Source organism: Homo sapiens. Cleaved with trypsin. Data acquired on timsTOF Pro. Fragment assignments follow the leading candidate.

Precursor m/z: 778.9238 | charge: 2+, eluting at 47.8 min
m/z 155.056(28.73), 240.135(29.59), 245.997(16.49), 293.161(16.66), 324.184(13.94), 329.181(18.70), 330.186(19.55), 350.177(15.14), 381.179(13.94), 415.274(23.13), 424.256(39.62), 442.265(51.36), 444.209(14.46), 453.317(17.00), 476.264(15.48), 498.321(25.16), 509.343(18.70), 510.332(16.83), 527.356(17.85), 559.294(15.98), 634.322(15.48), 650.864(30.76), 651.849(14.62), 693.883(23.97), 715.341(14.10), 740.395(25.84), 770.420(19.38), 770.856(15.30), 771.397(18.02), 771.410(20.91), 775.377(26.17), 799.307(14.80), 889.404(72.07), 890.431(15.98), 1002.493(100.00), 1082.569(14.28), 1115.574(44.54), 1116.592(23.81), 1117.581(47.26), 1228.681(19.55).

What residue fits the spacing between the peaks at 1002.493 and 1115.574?
The spacing of 113.081 matches leucine or isoleucine (L/I), whose residue mass is 113.084.

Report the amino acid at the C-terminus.
Lysine (K)

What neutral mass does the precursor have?
1555.833 Da, where the mass equals 2 times (m/z − 1.00728).

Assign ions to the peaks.
y9 = 1002.49 | y8 = 889.40 | b5 = 442.27 | y10 = 1115.57 | b5-H2O = 424.26 | b3-H2O = 240.14 | y7 = 775.38 | y13(2+) = 693.88 | y11 = 1228.68 | prec-NH3(2+) = 770.42 | b4 = 329.18 | b11 = 1082.57

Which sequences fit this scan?
GISALLLNQGDGDRK, 99%

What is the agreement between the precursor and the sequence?
The calculated value is m/z 778.9232, and the resulting error is +0.8 ppm.

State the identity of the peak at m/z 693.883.
You are looking at y13(2+) at m/z 693.883, which corresponds to the last 13 residues (SALLLNQGDGDRK), charge 2+.

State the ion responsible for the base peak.
That peak, m/z 1002.493, is y9: the last 9 residues (LNQGDGDRK), charge 1+.

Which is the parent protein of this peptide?
Sodium/calcium exchanger 2 (SLC8A2, Q9UPR5), residues 620 to 634.